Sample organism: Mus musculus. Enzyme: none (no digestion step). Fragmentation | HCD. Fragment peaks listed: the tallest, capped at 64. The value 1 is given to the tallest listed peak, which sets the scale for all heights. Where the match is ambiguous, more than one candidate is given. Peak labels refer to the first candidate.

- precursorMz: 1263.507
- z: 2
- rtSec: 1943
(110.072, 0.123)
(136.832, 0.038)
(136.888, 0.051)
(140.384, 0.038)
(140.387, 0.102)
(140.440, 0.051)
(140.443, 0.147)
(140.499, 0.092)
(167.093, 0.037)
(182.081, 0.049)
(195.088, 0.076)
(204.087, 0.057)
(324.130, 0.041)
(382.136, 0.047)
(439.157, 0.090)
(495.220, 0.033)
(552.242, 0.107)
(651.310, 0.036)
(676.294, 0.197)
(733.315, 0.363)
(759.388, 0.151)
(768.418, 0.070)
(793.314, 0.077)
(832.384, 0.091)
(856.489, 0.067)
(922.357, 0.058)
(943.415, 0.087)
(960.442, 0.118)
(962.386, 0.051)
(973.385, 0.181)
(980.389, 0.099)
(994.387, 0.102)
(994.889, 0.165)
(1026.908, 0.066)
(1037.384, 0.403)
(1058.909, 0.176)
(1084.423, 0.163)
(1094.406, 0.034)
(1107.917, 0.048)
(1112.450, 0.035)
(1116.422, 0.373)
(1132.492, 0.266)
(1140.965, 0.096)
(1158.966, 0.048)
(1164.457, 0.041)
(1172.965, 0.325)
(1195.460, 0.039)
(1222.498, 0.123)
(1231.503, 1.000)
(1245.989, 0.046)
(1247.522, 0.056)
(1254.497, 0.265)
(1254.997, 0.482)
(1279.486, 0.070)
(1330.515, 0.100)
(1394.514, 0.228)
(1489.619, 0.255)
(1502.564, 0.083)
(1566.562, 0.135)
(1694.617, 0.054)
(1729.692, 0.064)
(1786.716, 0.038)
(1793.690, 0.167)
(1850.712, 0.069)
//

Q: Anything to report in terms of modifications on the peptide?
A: Yes (oxidation on M4).

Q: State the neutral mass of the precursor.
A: From (m/z − 1.00728) × 2 we get 2524.999 Da.

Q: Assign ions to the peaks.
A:
y1 182.081
y5 676.294
y6 733.315
y7 832.384
y8 960.442
y10 1132.492
y11 1247.522
y14 1489.619
b7 793.314
b8 922.357
b9 1037.384
b10 1094.406
b12 1279.486
b13 1394.514
b15 1566.562
b16 1694.617
b17 1793.690
b18 1850.712
b19++ 994.387
b20++ 1058.909
b21++ 1116.422
b22++ 1172.965
y8-NH3 943.415
b9-CH4SO 973.385
b13-CH4SO 1330.515
b15-CH4SO 1502.564
b17-CH4SO 1729.692
b18-CH4SO 1786.716
b21-NH3++ 1107.917
b22-NH3++ 1164.457
p-CH4SO++ 1231.503
p-H2O++ 1254.497
p-NH3++ 1254.997
GH-CO internal 167.093
GH internal 195.088
GHE internal 324.130
HED internal 382.136
GHED internal 439.157
HEDL internal 495.220
H immonium 110.072
b19++ isotope 994.889

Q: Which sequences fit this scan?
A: SSEM(ox)ARDEDGGQDGDQVGHEDLY
Reliability: 99%